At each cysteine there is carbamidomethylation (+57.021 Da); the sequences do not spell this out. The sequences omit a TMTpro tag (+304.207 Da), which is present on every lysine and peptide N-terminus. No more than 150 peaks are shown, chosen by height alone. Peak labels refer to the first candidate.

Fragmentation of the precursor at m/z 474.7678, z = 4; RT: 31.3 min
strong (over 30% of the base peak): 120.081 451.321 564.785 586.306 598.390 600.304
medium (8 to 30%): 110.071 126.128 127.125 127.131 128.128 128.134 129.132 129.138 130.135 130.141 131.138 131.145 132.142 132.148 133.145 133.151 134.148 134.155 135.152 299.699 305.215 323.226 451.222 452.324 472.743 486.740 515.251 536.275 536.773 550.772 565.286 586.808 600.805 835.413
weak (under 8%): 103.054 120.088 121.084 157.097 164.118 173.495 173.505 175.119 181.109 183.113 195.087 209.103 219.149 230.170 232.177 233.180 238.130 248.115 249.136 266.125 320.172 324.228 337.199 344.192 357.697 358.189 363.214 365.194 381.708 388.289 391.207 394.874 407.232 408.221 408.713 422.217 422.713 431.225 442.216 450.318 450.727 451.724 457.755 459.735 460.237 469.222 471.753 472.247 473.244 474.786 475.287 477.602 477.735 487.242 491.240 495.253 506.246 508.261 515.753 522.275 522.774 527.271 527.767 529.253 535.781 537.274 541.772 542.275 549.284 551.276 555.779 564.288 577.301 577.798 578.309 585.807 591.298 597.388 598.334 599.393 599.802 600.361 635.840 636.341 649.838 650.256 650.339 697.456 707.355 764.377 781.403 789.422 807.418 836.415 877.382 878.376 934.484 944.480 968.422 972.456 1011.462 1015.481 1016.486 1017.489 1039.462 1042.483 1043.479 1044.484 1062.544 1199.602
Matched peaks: 451.321 [y(1)], 120.081 [F immonium], 600.304 [b(10)^2], 598.390 [y(2)], 564.785 [b(9)^2], 131.145 [reporter], 600.805 [b(10)^2+i], 128.128 [reporter], 110.071 [H immonium], 130.135 [reporter], 133.151 [reporter], 132.148 [reporter], 129.138 [reporter], 127.125 [reporter], 127.131 [reporter], 129.132 [reporter], 133.145 [reporter], 130.141 [reporter], 299.699 [y(2)^2], 126.128 [reporter], 134.148 [reporter], 131.138 [reporter], 132.142 [reporter], 128.134 [reporter], 305.215 [cleaved tag], 135.152 [reporter], 565.286 [b(9)^2+i], 536.275 [b(8)^2], 134.155 [reporter], 452.324 [y(1)+i], 599.393 [y(2)+i], 649.838 [b(11)^2], 471.753 [b(7)^2], 555.779 [b(9)-H2O^2], 591.298 [b(10)-H2O^2], 121.084 [F immonium+i], 650.339 [b(11)^2+i], 209.103 [AH internal], 266.125 [GAH internal], 697.456 [y(3)], 407.232 [b(6)^2], 181.109 [AH-CO internal], 195.087 [HG internal], 1199.602 [b(10)], 527.271 [b(8)-H2O^2]
Interpretation: VGAHGSEEGAVFK
Conf.: 99%
PTMs: only the fixed ones
Formula: C72[13C]14H136N18[15N]4O25
Calculated monoisotopic mass: 1895.0398 Da
Explained intensity: 64%
Backbone bonds with an ion: 7 of 12
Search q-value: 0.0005
Taxon: Mus musculus
Residues the ladder does not order: V1-S6

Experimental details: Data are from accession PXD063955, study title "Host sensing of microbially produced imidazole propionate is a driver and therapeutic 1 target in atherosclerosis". This sample is of Mus musculus origin. Cleaved with trypsin. For these measurements the instrument was Orbitrap Fusion and fragmentation was done by HCD.